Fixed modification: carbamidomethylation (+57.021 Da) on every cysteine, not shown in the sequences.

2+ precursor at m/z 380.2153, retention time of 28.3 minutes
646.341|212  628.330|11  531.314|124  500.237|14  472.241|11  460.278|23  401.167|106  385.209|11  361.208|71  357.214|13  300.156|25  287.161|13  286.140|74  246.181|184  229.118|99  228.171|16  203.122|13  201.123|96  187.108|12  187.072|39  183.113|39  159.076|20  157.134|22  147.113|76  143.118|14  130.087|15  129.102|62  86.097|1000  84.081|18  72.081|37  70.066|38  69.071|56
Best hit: IDAVDVK, 99%
Modified residues: none
Elemental formula: C33H58N8O12
Theoretical neutral mass: 758.4174 Da
Intensity explained: 90%
Bond coverage: 6 of 6
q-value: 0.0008
Precursor neutral mass: 758.416 Da
Ions assigned:
ion	m/z
L/I immonium	86.10
y6	646.34
y2	246.18
y5	531.31
internal DAVD	401.17
b2	229.12
a2	201.12
y1	147.11
internal DAV	286.14
y3	361.21
y1-H2O	129.10
internal DA	187.07
V immonium	72.08
b3	300.16
y4	460.28
internal DA-CO	159.08
K-NH3 immonium	84.08
y2-H2O	228.17
y1-NH3	130.09
y6-H2O	628.33
internal AVDV	385.21

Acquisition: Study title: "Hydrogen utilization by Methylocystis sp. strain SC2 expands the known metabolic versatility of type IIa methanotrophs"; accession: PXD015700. Sample: Methylocystis hydrogenophila. Conditions of this sample: strain: SC2; material: cells. The peptides result from digestion with trypsin. Instrument = Q Exactive.